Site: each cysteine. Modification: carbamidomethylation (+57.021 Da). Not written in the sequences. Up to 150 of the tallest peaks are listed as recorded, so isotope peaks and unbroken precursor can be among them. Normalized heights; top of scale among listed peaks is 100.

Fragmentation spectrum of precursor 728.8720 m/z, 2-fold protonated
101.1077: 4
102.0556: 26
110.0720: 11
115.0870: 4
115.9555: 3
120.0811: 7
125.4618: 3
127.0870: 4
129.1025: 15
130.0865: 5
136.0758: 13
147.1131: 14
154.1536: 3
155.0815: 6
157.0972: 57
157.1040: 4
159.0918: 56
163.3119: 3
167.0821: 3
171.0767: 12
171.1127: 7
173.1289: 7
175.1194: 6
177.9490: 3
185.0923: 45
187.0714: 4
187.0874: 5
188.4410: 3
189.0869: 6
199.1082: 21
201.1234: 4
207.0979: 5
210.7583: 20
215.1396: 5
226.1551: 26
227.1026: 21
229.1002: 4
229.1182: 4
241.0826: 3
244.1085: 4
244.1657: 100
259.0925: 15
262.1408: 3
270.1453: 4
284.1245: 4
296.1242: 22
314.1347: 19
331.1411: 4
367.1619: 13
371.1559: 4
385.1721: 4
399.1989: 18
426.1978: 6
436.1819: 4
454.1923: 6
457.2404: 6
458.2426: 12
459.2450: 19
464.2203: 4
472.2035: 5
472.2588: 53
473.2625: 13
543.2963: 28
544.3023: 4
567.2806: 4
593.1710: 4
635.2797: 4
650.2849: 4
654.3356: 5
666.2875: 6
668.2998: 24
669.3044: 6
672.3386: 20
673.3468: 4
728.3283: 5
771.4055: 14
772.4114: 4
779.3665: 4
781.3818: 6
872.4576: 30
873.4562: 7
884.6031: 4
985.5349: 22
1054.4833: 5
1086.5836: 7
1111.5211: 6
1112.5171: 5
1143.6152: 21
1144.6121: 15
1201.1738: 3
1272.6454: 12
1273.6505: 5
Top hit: SPEGTLTVEAPMPK
Chance of being right: 99%
PTMs: none
Cleavages seen: 11 of 13
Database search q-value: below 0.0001
Taxon: Homo sapiens
Observed mass: 1455.729 Da
Termini: one end was not made by the enzyme
Residues the ladder does not order: S1-P2, P11-M12
Fragment ions: y2 at 244.1657, a2 at 157.0972, y4 at 472.2588, b2 at 185.0923, y8 at 872.4576, y5 at 543.2963, y2-H2O at 226.1551, imm. E at 102.0556, b3-H2O at 296.1242, y9 at 985.5349, y11 at 1143.6152, int. PE at 227.1026, int. PE-CO at 199.1082, y6 at 672.3386, b3 at 314.1347, y1-H2O at 129.1025, y11 M+1 at 1144.6121, y7 at 771.4055, y1 at 147.1131, y4 M+1 at 473.2625, y12 at 1272.6454, y10 at 1086.5836, y8 M+1 at 873.4562, int. TV-CO at 173.1289, b5-H2O at 454.1923, int. TL at 215.1396, y1-NH3 at 130.0865, b5 at 472.2035, y12 M+1 at 1273.6505, b6-H2O at 567.2806, int. VE at 229.1182, b4 at 371.1559, int. EG at 187.0714, int. PEGT at 385.1721, int. PEG at 284.1245, int. PM at 229.1002, y7 M+1 at 772.4114, int. TV at 201.1234, y6 M+1 at 673.3468, y5 M+1 at 544.3023, imm. K at 101.1077, b2-H2O at 167.0821

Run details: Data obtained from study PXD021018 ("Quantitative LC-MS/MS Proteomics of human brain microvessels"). Material from Homo sapiens was analysed. Label-free quantitative proteomics of microvessels isolated from human brain samples to measure drug-metabolizing enzymes, transporters and other proteins for use in physiologically based pharmacokinetic models. The samples are individual donor brains. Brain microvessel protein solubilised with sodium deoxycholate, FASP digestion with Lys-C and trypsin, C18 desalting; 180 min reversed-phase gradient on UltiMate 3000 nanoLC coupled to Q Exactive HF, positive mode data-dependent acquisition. Sample details: material: brain microvessels; extract: tryptic peptides (FASP). The protein sample was treated with trypsin for digestion. Fragmentation was carried out by HCD, with Q Exactive HF as the instrument.